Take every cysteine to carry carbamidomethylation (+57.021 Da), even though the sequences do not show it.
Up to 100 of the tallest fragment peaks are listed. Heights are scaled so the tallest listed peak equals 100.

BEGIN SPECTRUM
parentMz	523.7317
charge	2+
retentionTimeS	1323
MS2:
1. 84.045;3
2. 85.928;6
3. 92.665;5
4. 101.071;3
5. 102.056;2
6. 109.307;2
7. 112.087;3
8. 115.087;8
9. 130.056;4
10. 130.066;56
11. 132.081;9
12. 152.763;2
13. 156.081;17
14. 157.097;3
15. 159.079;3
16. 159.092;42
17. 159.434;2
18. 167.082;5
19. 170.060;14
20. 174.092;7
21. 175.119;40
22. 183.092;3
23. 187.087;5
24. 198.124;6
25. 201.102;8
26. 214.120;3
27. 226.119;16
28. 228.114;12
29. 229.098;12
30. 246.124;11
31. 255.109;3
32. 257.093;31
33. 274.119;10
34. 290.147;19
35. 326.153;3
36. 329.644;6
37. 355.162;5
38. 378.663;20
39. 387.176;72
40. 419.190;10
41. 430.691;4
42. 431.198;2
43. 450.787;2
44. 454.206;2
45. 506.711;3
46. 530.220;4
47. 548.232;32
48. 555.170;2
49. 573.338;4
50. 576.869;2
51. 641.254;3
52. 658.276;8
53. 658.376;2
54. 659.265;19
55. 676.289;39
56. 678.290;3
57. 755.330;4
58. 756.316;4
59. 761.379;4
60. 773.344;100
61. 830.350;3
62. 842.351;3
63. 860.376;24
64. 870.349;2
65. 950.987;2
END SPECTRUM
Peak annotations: 84.05 (imm(E-H2O)), 101.07 (imm(Q)), 102.06 (imm(E)), 112.09 (imm(R-NH3)), 159.09 (imm(W)), 175.12 (y1), 198.12 (int. PQ-CO), 226.12 (int. PQ), 246.12 (a2), 274.12 (b2), 290.15 (y2), 329.64 (y5-H2O++), 355.16 (int. PQE), 378.66 (y6-NH3++), 387.18 (y6++), 419.19 (y3), 430.69 (y7++), 530.22 (y4-H2O), 548.23 (y4), 658.28 (y5-H2O), 659.27 (y5-NH3), 676.29 (y5), 755.33 (y6-H2O), 756.32 (y6-NH3), 773.34 (y6), 860.38 (y7)
What it could be:
* WSPQEEDR 99%
PTMs: none | Theoretical neutral mass: 1045.4465 Da | Mass error: +2.3 ppm | Matched intensity: 66% | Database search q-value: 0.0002 | Protein's organism: Homo sapiens | Measured neutral mass: 1045.449 Da | Order not fixed by the main ion series: none

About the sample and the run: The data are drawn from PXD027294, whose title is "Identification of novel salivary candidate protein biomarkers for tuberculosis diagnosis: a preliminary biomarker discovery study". Sample: Homo sapiens. Salivary proteins methanol/chloroform precipitated, FASP trypsin digestion, C18 desalting; nanoLC C18 (60 min 6-40% acetonitrile gradient) on Q Exactive Orbitrap, top-10 data-dependent acquisition, positive mode. Recorded for this sample: material: saliva. Proteolysis: trypsin. Acquisition details: instrument Q Exactive, fragmentation HCD.